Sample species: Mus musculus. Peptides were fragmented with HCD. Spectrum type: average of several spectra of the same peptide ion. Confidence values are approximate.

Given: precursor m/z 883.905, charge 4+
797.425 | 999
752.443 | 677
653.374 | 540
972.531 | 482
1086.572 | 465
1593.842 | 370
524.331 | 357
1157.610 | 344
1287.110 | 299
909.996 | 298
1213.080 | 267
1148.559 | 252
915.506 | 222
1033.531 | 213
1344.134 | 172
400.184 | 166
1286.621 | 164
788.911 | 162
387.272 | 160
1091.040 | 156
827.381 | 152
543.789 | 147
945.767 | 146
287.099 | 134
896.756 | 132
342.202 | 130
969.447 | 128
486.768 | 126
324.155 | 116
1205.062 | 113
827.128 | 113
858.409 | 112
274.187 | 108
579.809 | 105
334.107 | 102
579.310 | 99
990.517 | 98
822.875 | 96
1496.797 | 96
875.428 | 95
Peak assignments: 274.19 y_2 | 387.27 y_3 | 524.33 y_4 | 653.37 y_5 | 752.44 y_6 | 915.51 y_7 | 972.53 y_8 | 486.77 y_8^2 | 1086.57 y_9 | 543.79 y_9^2 | 1157.61 y_10 | 579.31 y_10^2 | 1496.80 y_13 | 1593.84 y_14 | 797.43 y_14^2 | 910.00 y_16^2 | 1033.53 y_18^2 | 1091.04 y_19^2 | 1148.56 y_20^2 | 1213.08 y_21^2 | 1286.62 y_22^2 | 1344.13 y_23^2 | 342.20 b_3 | 788.91 y_14-NH3^2 | 287.10 internal GND | 324.16 internal PPE | 334.11 internal DAM[Oxidation] | 400.18 internal LGND | 579.81 y_10^2 iso1 | 1287.11 y_22^2 iso1
Peptide candidates:
1) VELGNDAM[Oxidation]DFEDDSC[Carbamidomethyl]PKPPEIANGYVEHLVR	0.99
Modified residues: oxidation on M8 and carbamidomethylation on C15
Bonds covered: 19 of 30
Source protein: Haptoglobin (Hp, Q61646)
Protein positions: 19-49
Species: Mus musculus
Residues the ladder does not order: V1-L3, G4-M8, S14-C15, P16-K17, P19-I21, V30-R31